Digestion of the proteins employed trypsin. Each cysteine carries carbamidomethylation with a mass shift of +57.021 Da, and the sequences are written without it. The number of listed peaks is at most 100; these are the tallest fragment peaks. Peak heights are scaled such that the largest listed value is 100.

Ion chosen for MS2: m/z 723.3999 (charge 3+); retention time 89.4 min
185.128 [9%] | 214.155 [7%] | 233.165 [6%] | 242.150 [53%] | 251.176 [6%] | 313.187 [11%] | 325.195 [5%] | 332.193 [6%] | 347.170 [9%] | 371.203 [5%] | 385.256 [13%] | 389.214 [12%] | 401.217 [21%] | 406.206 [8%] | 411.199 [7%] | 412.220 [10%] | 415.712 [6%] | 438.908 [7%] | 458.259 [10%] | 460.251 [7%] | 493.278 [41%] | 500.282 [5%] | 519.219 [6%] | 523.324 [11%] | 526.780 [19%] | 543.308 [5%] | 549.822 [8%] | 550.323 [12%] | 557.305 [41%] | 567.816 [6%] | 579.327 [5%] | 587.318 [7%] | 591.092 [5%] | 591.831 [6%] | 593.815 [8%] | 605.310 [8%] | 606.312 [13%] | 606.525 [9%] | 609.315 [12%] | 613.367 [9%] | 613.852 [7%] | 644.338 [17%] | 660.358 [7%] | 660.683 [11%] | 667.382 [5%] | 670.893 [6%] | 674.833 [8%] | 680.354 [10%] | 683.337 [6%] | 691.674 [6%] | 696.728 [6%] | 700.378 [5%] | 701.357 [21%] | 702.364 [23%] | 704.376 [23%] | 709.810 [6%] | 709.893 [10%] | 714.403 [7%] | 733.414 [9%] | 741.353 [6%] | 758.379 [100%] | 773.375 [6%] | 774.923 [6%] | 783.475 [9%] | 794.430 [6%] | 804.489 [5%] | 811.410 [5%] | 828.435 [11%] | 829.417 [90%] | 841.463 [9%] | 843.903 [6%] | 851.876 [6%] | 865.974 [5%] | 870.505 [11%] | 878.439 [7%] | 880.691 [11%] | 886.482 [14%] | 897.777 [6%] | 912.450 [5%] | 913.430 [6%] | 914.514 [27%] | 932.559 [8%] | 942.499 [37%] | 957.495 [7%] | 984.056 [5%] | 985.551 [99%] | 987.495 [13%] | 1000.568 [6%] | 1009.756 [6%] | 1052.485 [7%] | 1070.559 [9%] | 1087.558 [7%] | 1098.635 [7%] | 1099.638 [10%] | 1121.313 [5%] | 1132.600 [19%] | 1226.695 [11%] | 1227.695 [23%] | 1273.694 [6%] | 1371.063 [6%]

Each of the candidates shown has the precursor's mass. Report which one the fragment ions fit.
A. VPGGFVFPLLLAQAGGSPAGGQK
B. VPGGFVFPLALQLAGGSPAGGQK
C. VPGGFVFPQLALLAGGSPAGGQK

Select B (VPGGFVFPLALQLAGGSPAGGQK). In terms of matched b and y ions, the counts are 10 for A, 15 for B and 11 for C.

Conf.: 0.99
Labelled peaks: y(3) (332.193); y(4) (389.214); y(5) (460.251); y(7) (644.338); y(8) (701.357); y(9) (758.379); y(10) (829.417); y(11) (942.499); y(12) (1070.559); b(6) (557.305); b(7) (704.376); b(9) (914.514); b(10) (985.551); b(11) (1098.635); b(12) (1226.695); y(4)-H2O (371.203); y(9)-NH3 (741.353); y(10)-H2O (811.410); y(10)-H2O 2+ (406.206); y(12)-H2O 2+ (526.780); int(LA) (185.128); int(LQ-CO) (214.155); int(LQ) (242.150); int(ALQ) (313.187); int(PAGGQ) (411.199); int(PLALQ) (523.324); int(PGGFVF) (605.310); b(11) isotope (1099.638)